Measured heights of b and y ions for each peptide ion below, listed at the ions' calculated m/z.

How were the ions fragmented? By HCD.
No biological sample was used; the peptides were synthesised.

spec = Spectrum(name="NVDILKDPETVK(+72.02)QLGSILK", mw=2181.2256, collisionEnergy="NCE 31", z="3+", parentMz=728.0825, mass_to_charge=[147.113,214.119,260.197,329.146,373.281,460.313,517.334,555.314,630.419,758.477,798.436,871.009,958.593,985.064,1024.531,1057.662,1125.579,1158.709,1224.647,1287.752,1384.805], height=[22,100,30,90,18,30,57,16,17,21,22,13,41,5,21,8,11,6,28,10,24], assignment=["y1","b2","y2","b3","y3","y4","y5","b5","y6","y7","b7","y15^2","y8","y17^2","b9","y9","b10","y10","b11","y11","y12"])

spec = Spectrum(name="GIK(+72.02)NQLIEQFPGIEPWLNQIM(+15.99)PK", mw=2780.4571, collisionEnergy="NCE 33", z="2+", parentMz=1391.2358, mass_to_charge=[147.113,244.166,371.229,391.201,485.272,504.285,613.330,632.344,726.414,746.387,1142.603,1271.645,1538.804], height=[33,30,53,50,23,29,26,24,52,29,69,30,100], assignment=["y1","y2","b3","y3","b4","y4","b5","y5","b6","y6","y9","y10","y13"])

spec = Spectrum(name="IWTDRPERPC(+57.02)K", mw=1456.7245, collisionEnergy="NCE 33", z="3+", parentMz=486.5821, mass_to_charge=[147.113,300.171,307.143,393.700,404.196,471.751,516.245,529.264,560.297,579.788,672.828,786.393], height=[2,3,1,1,5,22,15,3,2,74,100,10], assignment=["y1","b2","y2","y6^2","y3","y7^2","b4","y8^2","y4","y9^2","y10^2","y6"])